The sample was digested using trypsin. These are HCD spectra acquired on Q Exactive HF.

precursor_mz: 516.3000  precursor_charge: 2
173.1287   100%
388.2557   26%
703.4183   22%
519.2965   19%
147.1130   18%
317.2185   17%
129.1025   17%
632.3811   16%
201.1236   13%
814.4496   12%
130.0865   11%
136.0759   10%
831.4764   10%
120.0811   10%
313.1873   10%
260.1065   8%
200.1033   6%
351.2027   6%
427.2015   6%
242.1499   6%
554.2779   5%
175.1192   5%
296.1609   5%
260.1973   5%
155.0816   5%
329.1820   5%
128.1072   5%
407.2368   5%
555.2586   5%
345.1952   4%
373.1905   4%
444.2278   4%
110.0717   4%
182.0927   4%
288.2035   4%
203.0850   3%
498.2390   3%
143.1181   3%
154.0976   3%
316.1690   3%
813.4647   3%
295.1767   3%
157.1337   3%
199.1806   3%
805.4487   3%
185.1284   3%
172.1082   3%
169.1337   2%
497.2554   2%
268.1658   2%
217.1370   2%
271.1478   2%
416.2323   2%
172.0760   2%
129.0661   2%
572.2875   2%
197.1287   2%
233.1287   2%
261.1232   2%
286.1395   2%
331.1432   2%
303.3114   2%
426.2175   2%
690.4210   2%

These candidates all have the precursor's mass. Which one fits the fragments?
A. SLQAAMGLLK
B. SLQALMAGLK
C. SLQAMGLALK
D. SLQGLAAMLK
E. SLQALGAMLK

Result: B, SLQALMAGLK.

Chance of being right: 0.99
Peak identities: 173.13 a2; 388.26 y4; 703.42 y7; 519.30 y5; 147.11 y1; 317.22 y3; 129.10 y1-H2O; 632.38 y6; 201.12 b2; 814.45 y8-NH3; 130.09 y1-NH3; 831.48 y8; 313.19 LQA internal; 260.11 MAG internal; 200.10 QA internal; 242.15 LQ internal; 260.20 y2; 329.18 b3; 373.19 LMAG internal; 444.23 QALM internal; 203.09 MA internal; 316.17 ALM internal; 157.13 AL-CO internal; 185.13 AL internal; 172.11 QA-CO internal; 129.07 AG internal